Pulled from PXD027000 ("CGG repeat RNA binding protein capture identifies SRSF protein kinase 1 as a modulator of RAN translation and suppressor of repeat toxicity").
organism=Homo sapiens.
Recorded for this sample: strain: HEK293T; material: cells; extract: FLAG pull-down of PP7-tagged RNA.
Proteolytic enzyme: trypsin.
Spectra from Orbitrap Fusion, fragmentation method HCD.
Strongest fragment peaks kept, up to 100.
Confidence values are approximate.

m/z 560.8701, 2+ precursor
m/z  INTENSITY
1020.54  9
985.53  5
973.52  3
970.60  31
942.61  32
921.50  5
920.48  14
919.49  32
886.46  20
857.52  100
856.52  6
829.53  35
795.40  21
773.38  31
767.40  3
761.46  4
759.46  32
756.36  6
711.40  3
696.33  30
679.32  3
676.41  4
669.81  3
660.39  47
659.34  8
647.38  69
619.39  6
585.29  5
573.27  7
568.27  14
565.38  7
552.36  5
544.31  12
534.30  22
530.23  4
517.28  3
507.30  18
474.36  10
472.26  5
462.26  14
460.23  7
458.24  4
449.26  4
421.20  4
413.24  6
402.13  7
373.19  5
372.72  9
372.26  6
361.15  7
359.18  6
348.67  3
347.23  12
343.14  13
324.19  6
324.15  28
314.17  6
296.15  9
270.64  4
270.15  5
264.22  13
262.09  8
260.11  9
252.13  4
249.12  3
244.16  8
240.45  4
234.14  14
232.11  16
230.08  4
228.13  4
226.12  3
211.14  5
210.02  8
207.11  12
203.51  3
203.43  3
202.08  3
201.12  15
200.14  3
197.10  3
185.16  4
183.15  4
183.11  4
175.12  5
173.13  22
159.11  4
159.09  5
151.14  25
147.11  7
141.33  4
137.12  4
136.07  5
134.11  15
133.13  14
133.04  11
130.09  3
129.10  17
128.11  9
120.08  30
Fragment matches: 151.14 = y1, 264.22 = y2, 474.36 = y4, 534.30 = b4, 647.38 = b5, 372.72 = b6 2+, 857.52 = b7, 970.60 = b8, 133.13 = y1-H2O, 134.11 = y1-NH3, 619.39 = a5, 829.53 = a7, 942.61 = a8, 552.36 = precursor-NH3 2+
Potential peptides:
  R[Label:13C(6)]LEEIPLIK[Label:2H(4)] [98%]
Precursor mass error: -0.4 ppm | Share of listed intensity explained: 33% | Cleavages seen: 5 of 8 | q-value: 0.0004 | Protein: Eukaryotic translation initiation factor 3 subunit A (EIF3A, Q14152) | Protein's organism: Homo sapiens | Neutral mass: 1119.726 Da | Stretches of unproven order: R1-E4